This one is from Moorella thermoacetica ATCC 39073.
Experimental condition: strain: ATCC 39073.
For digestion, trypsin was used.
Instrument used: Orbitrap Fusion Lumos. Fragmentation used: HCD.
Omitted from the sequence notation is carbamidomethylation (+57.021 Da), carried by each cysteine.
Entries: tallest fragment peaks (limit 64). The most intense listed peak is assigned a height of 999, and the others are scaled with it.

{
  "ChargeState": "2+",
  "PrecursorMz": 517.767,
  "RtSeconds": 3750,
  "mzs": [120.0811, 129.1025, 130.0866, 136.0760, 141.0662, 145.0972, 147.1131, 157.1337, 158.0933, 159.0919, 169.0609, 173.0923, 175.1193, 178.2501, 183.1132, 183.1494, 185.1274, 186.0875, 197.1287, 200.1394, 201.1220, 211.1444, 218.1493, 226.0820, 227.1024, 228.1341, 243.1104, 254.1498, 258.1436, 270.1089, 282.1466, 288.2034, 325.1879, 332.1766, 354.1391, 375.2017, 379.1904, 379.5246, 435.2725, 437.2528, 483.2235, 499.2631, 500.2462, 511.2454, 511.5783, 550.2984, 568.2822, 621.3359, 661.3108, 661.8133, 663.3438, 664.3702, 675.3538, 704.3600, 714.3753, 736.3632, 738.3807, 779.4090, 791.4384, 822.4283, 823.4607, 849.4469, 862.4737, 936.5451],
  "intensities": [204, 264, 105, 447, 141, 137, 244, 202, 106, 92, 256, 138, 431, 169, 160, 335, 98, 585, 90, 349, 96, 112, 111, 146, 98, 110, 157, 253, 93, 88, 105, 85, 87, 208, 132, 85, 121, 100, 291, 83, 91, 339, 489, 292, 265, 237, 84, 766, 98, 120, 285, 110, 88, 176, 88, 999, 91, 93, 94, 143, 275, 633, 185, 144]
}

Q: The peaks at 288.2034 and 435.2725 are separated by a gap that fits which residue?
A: Gap of 147.0691 observed, consistent with residue mass 147.0684 for phenylalanine (F).

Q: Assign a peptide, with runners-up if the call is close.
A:
#1 ANLDADFLR, probability 99%

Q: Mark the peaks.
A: F immonium = 120.08, a(2) = 158.09, b(2)-NH3 = 169.06, y(1) = 175.12, b(2) = 186.09, b(3)-NH3 = 282.15, y(2) = 288.20, y(3) = 435.27, y(4) = 550.30, y(5) = 621.34, y(6) = 736.36, y(7) = 849.45

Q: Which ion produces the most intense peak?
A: Ion y(6) is the peak at m/z 736.3632: the last 6 residues (DADFLR), charge 1+.

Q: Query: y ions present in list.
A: y1, y2, y3, y4, y5, y6 and y7.

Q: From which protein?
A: Uncharacterized protein (Moth_2321, Q2RG31), residues 6 to 14; number of other genes with the same peptide: 1.

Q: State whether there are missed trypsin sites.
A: Missed sites: 0.